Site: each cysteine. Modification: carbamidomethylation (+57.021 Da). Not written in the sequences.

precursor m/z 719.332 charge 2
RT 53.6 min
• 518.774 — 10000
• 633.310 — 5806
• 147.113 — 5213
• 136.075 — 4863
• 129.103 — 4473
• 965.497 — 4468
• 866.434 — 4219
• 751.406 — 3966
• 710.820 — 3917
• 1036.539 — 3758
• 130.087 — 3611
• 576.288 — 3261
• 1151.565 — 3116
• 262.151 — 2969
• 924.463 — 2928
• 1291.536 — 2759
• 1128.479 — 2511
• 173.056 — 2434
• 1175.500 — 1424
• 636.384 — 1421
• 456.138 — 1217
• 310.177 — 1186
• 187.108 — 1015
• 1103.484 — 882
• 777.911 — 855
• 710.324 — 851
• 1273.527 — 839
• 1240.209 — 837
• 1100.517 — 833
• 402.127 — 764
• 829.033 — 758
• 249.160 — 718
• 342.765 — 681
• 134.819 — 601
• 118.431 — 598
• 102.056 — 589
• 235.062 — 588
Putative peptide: GDNN(deam)AVDDRGLYK
Estimated confidence: very strong
Mods: deamidation on N4
Formula: C59H92N18O24
Theoretical neutral mass: 1436.6532 Da
Explained intensity: 82%
Cleavages seen: 9 of 12
Precursor neutral mass: 1436.649 Da
Order not fixed by the main ion series: G1-D2, R9-L11
Peaks accounted for:
• 518.774 — 10000 y9^2
• 633.310 — 5806 y11^2
• 147.113 — 5213 y1
• 136.075 — 4863 imm(Y)
• 129.103 — 4473 y1-H2O
• 965.497 — 4468 y8
• 866.434 — 4219 y7
• 751.406 — 3966 y6
• 710.820 — 3917 precursor-NH3^2
• 1036.539 — 3758 y9
• 130.087 — 3611 y1-NH3
• 576.288 — 3261 y10^2
• 1151.565 — 3116 y10
• 262.151 — 2969 unknown
• 924.463 — 2928 unknown
• 1291.536 — 2759 b12
• 1128.479 — 2511 b11
• 173.056 — 2434 b2
• 1175.500 — 1424 unknown
• 636.384 — 1421 y5
• 456.138 — 1217 b5-NH3
• 310.177 — 1186 y2
• 187.108 — 1015 unknown
• 1103.484 — 882 unknown
• 777.911 — 855 unknown
• 710.324 — 851 precursor-H2O^2
• 1273.527 — 839 b12-H2O
• 1240.209 — 837 unknown
• 1100.517 — 833 unknown
• 402.127 — 764 b4
• 829.033 — 758 unknown
• 249.160 — 718 unknown
• 342.765 — 681 unknown
• 134.819 — 601 unknown
• 118.431 — 598 unknown
• 102.056 — 589 unknown
• 235.062 — 588 unknown

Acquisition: organism=Homo sapiens. Recorded for this sample: method: Q Exactive, LC-MS/MS. Proteins were proteolysed with trypsin. Note that fragmentation was by HCD.